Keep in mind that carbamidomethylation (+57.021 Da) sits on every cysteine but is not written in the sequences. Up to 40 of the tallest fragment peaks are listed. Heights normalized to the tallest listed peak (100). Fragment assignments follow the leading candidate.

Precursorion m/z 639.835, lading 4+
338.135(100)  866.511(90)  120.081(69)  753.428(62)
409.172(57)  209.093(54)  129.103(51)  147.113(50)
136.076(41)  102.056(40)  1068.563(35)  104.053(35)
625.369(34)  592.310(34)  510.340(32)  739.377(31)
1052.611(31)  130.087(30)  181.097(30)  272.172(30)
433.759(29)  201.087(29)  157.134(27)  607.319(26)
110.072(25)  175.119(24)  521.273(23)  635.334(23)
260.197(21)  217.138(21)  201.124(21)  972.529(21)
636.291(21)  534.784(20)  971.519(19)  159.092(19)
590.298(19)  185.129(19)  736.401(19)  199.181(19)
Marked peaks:
147.113: y1+ +K
260.197: y2+ +I
510.340: y4+ +HL
625.369: y5+ +D
753.428: y6+ +Q
866.511: y7+ +L
433.759: y7++
1052.611: y9+ +SV
129.103: y1-H2O+
130.087: y1-NH3+
736.401: y6-NH3+
209.093: b2-NH3+
338.135: b3-NH3+
409.172: b4-NH3+
521.273: b5-H2O+
592.310: b6-H2O+
739.377: b7-H2O+
636.291: b11-H2O++
635.334: p-NH3++++
157.134: internal AI-CO
185.129: internal AI
201.087: internal EA
102.056: imm E
110.072: imm H
120.081: imm F
Rank 1: QPEAIAFCKDEITSVLQDHLIK as its M+1 isotope, 0.90
Modified residues: only the fixed ones | Calculated monoisotopic mass: 2554.3101 Da | Bonds covered: 7 of 21 | Neutral mass: 2555.311 Da (M+1 peak)

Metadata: The origin of the sample is Homo sapiens. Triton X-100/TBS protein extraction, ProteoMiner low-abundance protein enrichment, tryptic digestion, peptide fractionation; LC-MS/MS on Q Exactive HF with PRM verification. The protease used was trypsin. These are HCD spectra.